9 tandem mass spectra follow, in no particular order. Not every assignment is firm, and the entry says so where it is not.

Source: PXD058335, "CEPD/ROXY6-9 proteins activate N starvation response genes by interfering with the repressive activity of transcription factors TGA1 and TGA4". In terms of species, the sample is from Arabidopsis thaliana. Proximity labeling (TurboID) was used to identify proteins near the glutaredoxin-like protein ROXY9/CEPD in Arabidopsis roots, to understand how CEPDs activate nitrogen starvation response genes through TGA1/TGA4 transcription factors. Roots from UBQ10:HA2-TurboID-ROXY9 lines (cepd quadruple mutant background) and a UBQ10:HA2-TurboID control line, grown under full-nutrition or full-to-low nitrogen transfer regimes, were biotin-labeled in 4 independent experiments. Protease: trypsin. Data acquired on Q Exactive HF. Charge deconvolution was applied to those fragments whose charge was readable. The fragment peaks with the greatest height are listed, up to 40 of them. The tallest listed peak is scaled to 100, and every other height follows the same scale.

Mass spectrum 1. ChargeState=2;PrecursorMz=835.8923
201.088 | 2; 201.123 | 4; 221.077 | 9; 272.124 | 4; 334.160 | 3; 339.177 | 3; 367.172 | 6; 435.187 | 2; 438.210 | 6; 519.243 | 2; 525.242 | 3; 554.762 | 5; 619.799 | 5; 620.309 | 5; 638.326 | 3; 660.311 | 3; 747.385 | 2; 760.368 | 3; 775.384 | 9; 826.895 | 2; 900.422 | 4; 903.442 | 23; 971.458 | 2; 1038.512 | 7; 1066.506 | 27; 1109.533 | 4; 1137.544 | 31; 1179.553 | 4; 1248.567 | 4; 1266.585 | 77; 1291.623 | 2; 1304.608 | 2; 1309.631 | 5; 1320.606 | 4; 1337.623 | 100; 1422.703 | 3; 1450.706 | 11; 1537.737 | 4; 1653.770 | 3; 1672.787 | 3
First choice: SAAHASLHQYAEALSD (0.99)
Identified fragments: 221.077 (y2); 334.160 (y3); 1304.608 (y12); 367.172 (b4); 438.210 (b5); 525.242 (b6); 638.326 (b7); 775.384 (b8); 903.442 (b9); 1066.506 (b10); 1137.544 (b11); 1266.585 (b12); 1337.623 (b13); 1450.706 (b14); 1537.737 (b15); 620.309 (b7-H2O); 1248.567 (b12-H2O); 1320.606 (b13-NH3); 660.311 (b13-H2O(2+)); 760.368 (b15-H2O(2+)); 339.177 (a4); 747.385 (a8); 1038.512 (a10); 1309.631 (a13); 1422.703 (a14); 201.088 (internal AE); 201.123 (internal SL); 272.124 (internal AEA); 435.187 (internal YAEA)

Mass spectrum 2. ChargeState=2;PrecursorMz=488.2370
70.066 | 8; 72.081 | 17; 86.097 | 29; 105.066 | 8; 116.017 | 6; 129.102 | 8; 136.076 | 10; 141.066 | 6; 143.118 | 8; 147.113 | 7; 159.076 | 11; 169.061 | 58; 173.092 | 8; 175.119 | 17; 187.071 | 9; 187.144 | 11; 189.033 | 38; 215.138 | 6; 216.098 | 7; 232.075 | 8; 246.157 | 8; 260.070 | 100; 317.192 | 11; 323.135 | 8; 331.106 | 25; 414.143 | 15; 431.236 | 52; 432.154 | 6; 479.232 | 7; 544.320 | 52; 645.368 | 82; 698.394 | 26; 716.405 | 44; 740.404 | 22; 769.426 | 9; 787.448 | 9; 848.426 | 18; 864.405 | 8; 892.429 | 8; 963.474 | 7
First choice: [Formyl]-C[Carbamidomethyl]AATLNAAR (0.90)
Identified fragments: 175.119 (y1); 246.157 (y2); 317.192 (y3); 431.236 (y4); 544.320 (y5); 645.368 (y6); 716.405 (y7); 787.448 (y8); 189.033 (b1); 260.070 (b2); 331.106 (b3); 432.154 (b4); 698.394 (y7-H2O); 769.426 (y8-H2O); 414.143 (b4-H2O); 232.075 (a2); 479.232 (precursor-H2O(2+)); 173.092 (internal AT); 187.144 (internal TL-CO); 215.138 (internal TL); 86.097 (Imm-L/I)

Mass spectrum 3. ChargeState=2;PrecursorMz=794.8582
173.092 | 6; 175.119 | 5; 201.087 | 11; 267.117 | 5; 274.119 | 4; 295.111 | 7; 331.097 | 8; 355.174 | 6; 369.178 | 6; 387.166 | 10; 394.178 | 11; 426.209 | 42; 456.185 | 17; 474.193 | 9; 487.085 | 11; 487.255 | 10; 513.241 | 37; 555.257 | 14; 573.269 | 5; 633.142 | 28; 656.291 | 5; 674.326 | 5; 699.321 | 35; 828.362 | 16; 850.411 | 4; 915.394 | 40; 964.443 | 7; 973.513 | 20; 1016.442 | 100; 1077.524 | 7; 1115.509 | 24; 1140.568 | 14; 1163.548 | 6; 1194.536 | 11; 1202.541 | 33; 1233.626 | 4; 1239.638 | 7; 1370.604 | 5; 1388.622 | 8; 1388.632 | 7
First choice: AEWSVTSEWSPD[Dehydrated]GR (0.85)
Identified fragments: 175.119 (y1); 426.209 (y4); 513.241 (y5); 699.321 (y6); 828.362 (y7); 915.394 (y8); 1016.442 (y9); 1115.509 (y10); 1202.541 (y11); 1388.622 (y12); 201.087 (b2); 387.166 (b3); 474.193 (b4); 573.269 (b5); 1370.604 (y12-H2O); 456.185 (b4-H2O); 555.257 (b5-H2O); 173.092 (a2); 274.119 (internal WS)

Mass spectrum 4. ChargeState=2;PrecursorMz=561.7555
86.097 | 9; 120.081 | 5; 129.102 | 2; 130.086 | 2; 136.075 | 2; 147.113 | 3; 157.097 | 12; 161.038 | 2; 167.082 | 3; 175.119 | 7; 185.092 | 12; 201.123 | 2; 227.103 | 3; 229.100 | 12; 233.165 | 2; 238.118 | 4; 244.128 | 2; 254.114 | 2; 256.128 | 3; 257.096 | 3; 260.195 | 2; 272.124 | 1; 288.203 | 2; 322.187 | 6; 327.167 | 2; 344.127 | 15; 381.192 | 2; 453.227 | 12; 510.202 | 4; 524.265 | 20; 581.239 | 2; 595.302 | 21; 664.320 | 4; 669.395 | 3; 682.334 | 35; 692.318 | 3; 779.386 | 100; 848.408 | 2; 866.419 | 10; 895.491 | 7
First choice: C[Pyro-carbamidomethyl]ISPSAAMFR (0.75)
Identified fragments: 175.119 (y1); 322.187 (y2); 453.227 (y3); 524.265 (y4); 595.302 (y5); 682.334 (y6); 779.386 (y7); 866.419 (y8); 257.096 (b2); 344.127 (b3); 664.320 (y6-H2O); 381.192 (y7-H2O(2+)); 848.408 (y8-H2O); 510.202 (b5-H2O); 581.239 (b6-H2O); 229.100 (a2); 157.097 (internal SP-CO); 167.082 (internal SP-H2O); 185.092 (internal SP); 201.123 (internal IS); 238.118 (internal PSA-H2O); 254.114 (internal SPS-H2O); 256.128 (internal PSA); 272.124 (internal SPS); 327.167 (internal PSAA); 86.097 (Imm-L/I); 120.081 (Imm-F)

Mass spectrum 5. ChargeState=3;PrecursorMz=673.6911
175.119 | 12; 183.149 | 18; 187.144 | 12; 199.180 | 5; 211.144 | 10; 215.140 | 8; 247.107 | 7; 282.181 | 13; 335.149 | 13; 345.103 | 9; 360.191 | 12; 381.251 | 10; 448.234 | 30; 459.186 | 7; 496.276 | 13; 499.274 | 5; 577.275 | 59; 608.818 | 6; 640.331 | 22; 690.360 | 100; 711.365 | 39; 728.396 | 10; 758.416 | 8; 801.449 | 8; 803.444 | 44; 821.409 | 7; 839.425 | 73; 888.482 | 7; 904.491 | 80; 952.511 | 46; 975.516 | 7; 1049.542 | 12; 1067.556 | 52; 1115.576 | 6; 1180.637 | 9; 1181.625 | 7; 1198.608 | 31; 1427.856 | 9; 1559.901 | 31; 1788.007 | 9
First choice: PIAVDSGAQLYTILELC[Carbamidomethyl]R (0.99)
Identified fragments: 175.119 (y1); 335.149 (y2); 448.234 (y3); 577.275 (y4); 690.360 (y5); 803.444 (y6); 904.491 (y7); 1067.556 (y8); 1180.637 (y9); 211.144 (b2); 282.181 (b3); 381.251 (b4); 496.276 (b5); 640.331 (b7); 711.365 (b8); 839.425 (b9); 952.511 (b10); 1115.576 (b11); 1049.542 (y8-H2O); 821.409 (b9-H2O); 1198.608 (b12-H2O); 183.149 (a2); 187.144 (internal TI-CO); 215.140 (internal TI)

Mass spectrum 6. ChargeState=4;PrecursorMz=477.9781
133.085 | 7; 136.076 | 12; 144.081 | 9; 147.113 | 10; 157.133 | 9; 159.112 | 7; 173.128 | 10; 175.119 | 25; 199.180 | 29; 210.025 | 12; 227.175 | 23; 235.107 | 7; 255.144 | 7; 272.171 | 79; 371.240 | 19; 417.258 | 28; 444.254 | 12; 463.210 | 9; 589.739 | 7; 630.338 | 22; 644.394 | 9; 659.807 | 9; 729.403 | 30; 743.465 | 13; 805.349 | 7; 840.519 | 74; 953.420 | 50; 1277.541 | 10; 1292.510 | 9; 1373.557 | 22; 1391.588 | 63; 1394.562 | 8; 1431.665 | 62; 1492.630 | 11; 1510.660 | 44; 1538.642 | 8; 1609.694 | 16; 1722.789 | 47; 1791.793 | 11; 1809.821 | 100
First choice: VSLYQDAHIPDNFVPR with a calcium ion in place of two protons (+37.947 Da) (unlocalised) (0.85)
Identified fragments: 175.119 (y1); 272.171 (y2); 371.240 (y3); 1609.694 (y13); 805.349 (y13(2+)); 1722.789 (y14); 1809.821 (y15); 1277.541 (b11); 1391.588 (b12); 1538.642 (b13); 255.144 (y2-NH3); 1791.793 (y15-H2O); 159.112 (a2); 1510.660 (a13); 136.076 (Imm-Y)

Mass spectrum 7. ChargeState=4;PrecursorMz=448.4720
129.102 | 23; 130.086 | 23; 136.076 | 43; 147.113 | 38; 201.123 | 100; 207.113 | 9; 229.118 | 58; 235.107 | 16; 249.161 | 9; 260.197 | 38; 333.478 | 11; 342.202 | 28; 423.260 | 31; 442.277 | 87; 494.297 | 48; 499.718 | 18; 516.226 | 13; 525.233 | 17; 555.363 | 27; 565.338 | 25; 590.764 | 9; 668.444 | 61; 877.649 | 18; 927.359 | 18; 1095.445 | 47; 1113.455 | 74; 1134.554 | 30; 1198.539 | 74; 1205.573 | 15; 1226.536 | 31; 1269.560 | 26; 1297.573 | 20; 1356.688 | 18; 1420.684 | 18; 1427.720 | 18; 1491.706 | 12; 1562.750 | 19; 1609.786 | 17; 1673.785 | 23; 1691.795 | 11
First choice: no confident match

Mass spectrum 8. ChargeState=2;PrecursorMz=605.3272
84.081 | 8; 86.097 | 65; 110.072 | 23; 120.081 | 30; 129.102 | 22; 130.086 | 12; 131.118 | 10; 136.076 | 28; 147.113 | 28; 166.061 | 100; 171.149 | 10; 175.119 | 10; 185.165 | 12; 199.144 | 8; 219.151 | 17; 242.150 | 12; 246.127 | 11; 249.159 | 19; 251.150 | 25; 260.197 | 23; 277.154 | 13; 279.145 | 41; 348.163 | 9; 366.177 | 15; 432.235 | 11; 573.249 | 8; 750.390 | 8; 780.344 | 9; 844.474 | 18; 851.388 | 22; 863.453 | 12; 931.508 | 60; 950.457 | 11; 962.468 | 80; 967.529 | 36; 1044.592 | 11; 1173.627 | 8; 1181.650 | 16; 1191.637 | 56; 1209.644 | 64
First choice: [Formyl]-HLSGLDEAVIK (0.85)
Identified fragments: 147.113 (y1); 260.197 (y2); 844.474 (y8); 931.508 (y9); 1044.592 (y10); 166.061 (b1); 279.145 (b2); 366.177 (b3); 780.344 (b7); 851.388 (b8); 950.457 (b9); 129.102 (y1-H2O); 130.086 (y1-NH3); 348.163 (b3-H2O); 251.150 (a2); 1209.644 (precursor); 84.081 (Imm-K-NH3); 86.097 (Imm-L/I); 110.072 (Imm-H)

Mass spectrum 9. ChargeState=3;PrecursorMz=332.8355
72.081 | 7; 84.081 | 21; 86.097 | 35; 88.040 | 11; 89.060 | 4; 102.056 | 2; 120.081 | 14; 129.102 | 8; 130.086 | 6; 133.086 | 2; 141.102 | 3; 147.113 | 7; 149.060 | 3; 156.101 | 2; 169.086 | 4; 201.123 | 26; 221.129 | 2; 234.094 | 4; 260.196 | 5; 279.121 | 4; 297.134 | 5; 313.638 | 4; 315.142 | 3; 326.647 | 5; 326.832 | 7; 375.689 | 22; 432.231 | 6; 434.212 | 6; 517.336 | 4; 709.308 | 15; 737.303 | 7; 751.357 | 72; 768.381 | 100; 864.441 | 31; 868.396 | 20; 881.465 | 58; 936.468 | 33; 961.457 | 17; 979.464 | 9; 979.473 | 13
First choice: DIVELELK with a calcium ion in place of two protons (+37.947 Da); the site is not settled (0.85)
Identified fragments: 147.113 (y1); 260.196 (y2); 768.381 (y6); 881.465 (y7); 737.303 (b6); 129.102 (y1-H2O); 130.086 (y1-NH3); 326.647 (y5-NH3(2+)); 751.357 (y6-NH3); 375.689 (y6-H2O(2+)); 864.441 (y7-NH3); 432.231 (y7-H2O(2+)); 88.040 (a1); 201.123 (a2); 709.308 (a6); 326.832 (precursor-H2O(3+)); 72.081 (Imm-V); 84.081 (Imm-K-NH3); 86.097 (Imm-L/I); 102.056 (Imm-E)